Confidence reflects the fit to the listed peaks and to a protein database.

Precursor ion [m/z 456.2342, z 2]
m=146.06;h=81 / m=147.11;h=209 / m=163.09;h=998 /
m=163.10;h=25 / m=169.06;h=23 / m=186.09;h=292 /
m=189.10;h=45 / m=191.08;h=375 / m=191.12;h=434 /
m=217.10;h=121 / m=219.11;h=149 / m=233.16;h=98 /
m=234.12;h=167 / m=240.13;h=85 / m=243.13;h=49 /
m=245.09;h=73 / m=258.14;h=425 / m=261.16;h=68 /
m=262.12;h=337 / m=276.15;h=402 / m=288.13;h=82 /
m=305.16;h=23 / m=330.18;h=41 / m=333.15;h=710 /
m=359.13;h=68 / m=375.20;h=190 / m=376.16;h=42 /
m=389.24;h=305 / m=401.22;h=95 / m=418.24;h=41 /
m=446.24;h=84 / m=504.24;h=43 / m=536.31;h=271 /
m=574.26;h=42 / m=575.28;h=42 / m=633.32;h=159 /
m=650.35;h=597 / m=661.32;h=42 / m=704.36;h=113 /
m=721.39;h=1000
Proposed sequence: (+43.01)-FANFIEK (85%)
Calculated monoisotopic mass: 910.4549 Da
Precursor mass error: -1.1 ppm
Bonds covered: 6 of 6
Neutral mass: 910.454 Da
Order not fixed by the main ion series: none
Annotation: 147.11 y1 | 163.09 a1 | 186.09 int. AN | 191.08 b1 | 233.16 int. FI-CO | 234.12 a2 | 243.13 int. IE | 258.14 y2-H2O | 261.16 int. FI | 262.12 b2 | 276.15 y2 | 333.15 int. ANF | 359.13 b3-NH3 | 375.20 int. NFI | 376.16 b3 | 389.24 y3 | 446.24 int. ANFI | 504.24 int. NFIE | 536.31 y4 | 633.32 y5-NH3 | 650.35 y5 | 704.36 y6-NH3 | 721.39 y6

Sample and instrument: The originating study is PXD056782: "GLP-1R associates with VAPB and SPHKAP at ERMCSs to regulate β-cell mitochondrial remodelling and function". The analysed material came from Rattus norvegicus. The study asks how the activated GLP-1 receptor in pancreatic beta cells links to mitochondrial remodelling. Anti-FLAG co-immunoprecipitates from rat INS-1 832/3 cells stably expressing SNAP/FLAG-tagged human GLP-1R were analysed by label-free LC-MS/MS to define receptor interactors under vehicle versus brief agonist stimulation. Conditions of this sample: material: beta cell line (insulinoma cells); extract: anti-FLAG co-immunoprecipitate, on-bead tryptic digest. The digesting enzyme was trypsin. Fragmentation: HCD; instrument: Q Exactive.